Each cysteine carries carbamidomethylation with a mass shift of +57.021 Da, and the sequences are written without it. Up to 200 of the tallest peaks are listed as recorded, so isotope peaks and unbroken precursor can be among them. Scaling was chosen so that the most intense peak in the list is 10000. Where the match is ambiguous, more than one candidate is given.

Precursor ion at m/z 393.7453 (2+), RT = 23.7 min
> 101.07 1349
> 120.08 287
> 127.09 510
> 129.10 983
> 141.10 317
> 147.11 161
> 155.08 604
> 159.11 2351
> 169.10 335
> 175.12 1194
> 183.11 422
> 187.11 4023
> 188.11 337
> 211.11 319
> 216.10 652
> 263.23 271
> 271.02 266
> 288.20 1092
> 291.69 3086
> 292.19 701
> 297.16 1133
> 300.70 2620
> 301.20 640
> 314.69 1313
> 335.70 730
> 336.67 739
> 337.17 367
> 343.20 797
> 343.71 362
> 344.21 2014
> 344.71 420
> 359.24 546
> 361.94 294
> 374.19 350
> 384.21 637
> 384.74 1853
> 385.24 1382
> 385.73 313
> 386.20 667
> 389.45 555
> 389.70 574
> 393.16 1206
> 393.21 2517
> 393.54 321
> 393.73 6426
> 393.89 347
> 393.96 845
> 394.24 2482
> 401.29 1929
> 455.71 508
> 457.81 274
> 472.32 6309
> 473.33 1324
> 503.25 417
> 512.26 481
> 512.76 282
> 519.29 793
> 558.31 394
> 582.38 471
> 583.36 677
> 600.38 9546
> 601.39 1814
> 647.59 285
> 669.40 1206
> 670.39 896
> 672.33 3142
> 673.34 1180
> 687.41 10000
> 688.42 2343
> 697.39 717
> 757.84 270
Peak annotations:
175.12 y1
288.20 y2
401.29 y3
472.32 y4
600.38 y5
300.70 y5^2
687.41 y6
344.21 y6^2
187.11 b2
386.20 b4
583.36 y5-NH3
669.40 y6-H2O
670.39 y6-NH3
335.70 y6-NH3^2
169.10 b2-H2O
297.16 b3-H2O
159.11 a2
384.74 prec-H2O^2
216.10 int SQ
101.07 imm. Q
188.11 b2 M+1
301.20 y5^2 M+1
344.71 y6^2 M+1
385.24 prec-H2O^2 M+1
473.33 y4 M+1
601.39 y5 M+1
688.42 y6 M+1
Likeliest peptide: VSQALIR
Assignment confidence: 0.99
Mods: none
Theoretical neutral mass: 785.4759 Da
Share of listed intensity explained: 61%

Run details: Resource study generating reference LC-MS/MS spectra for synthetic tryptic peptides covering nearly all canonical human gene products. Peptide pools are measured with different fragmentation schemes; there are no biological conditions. The sample: run type: standard. Precursor fragmentation: HCD. Source: synthetic peptides.